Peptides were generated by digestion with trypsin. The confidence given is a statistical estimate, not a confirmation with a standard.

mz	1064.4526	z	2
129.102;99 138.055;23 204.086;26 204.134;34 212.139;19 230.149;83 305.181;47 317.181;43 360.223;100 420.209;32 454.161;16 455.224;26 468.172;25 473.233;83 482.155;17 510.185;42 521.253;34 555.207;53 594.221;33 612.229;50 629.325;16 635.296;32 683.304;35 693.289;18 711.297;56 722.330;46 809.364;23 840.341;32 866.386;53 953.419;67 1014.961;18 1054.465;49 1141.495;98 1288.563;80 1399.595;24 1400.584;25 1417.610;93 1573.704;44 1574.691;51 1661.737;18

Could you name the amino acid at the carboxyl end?
Lysine, K.

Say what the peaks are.
y2+: 204.134
y3+: 305.181
y4+: 420.209
y5+: 521.253
y6+: 635.296
y7+: 722.330
y8+: 809.364
y9+: 866.386
y10+: 953.419
y11+: 1054.465
y12+: 1141.495
y13+: 1288.563
y14+: 1417.610
y16+: 1573.704
b2+: 230.149
b3+: 317.181
b4+: 468.172
b5+: 555.207
b6+: 612.229
b7+: 711.297
b8+: 840.341
y1-H2O+: 129.102
y14-H2O+: 1399.595
y14-NH3+: 1400.584
b2-H2O+: 212.139
b6-H2O+: 594.221
b7-H2O+: 693.289
a7+: 683.304
internal KSC(triox)S: 454.161

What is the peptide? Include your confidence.
TKSC(triox)SGVEFSTSGSSNTDTGK
Probability correct: 90%

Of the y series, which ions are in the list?
y2, y3, y4, y5, y6, y7, y8, y9, y10, y11, y12, y13, y14 and y16.

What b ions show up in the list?
b2, b3, b4, b5, b6, b7 and b8.